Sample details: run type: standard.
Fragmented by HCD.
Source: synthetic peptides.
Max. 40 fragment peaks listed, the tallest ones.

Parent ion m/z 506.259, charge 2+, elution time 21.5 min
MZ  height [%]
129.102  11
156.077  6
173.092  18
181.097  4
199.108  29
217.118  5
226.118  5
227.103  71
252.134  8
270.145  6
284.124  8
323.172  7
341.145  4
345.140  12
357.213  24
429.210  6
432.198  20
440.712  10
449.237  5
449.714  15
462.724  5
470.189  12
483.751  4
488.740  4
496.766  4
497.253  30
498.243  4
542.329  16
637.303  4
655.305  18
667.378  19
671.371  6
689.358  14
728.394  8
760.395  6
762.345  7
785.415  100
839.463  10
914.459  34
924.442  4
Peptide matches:
* PEGGEGKPQL: 99%
Modified residues: none
Molecular formula: C43H70N12O16
Explained intensity: 68%
Bond coverage: 7 of 9
Observed mass: 1010.503 Da
Order not shown by the fragments: G6-K7, P8-Q9
Peaks accounted for: y3 (357.213) | y5 (542.329) | y6 (671.371) | y7 (728.394) | y8 (785.415) | y9 (914.459) | b2 (227.103) | b3 (284.124) | b4 (341.145) | b5 (470.189) | b7 (655.305) | b9++ (440.712) | b9-NH3++ (432.198) | a2 (199.108) | precursor-H2O++ (497.253) | internal PQ (226.118)